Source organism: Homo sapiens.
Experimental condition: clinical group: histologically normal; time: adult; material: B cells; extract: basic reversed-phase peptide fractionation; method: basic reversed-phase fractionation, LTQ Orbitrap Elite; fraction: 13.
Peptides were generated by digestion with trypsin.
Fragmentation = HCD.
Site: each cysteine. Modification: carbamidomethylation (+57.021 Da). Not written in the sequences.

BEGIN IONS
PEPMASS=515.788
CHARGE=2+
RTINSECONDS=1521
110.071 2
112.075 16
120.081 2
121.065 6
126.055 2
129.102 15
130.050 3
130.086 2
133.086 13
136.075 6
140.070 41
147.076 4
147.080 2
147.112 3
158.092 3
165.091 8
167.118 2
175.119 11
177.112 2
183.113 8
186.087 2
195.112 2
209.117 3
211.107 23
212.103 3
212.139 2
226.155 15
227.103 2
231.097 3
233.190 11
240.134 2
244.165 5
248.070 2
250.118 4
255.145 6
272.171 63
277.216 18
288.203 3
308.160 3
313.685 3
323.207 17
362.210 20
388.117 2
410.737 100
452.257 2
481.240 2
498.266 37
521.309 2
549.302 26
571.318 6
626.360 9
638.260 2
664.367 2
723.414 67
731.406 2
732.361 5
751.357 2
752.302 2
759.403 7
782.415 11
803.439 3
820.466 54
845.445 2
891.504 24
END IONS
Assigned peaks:
a(1) 112.075
b(1) 140.070
y(1)-17 158.092
int(PP-28) 167.118
y(1) 175.119
a(2) 183.113
int(PP) 195.112
b(2) 211.107
int(PK) 226.155
int(PE) 227.103
y(2)-17 255.145
y(2) 272.171
b(3) 308.160
y(5)^2+ 313.685
int(PPK) 323.207
y(6)^2+ 362.210
y(7)^2+ 410.737
y(4)-17 481.240
y(4) 498.266
int(PPKPE) 549.302
y(5) 626.360
y(6) 723.414
a(7) 731.406
b(7) 759.403
y(7)-17 803.439
y(7) 820.466
y(8) 891.504
Top candidate: [Acetyl]-PAPPKPEPR
Certainty: high, 99%
PTMs: acetylation on the N-terminus; Elemental formula: C47H75N13O13; Theoretical neutral mass: 1029.5607 Da; Cleavages seen: 7 of 8; Protein match: High mobility group nucleosome-binding domain-containing protein 4 (HMGN4, O00479); Location: 32-40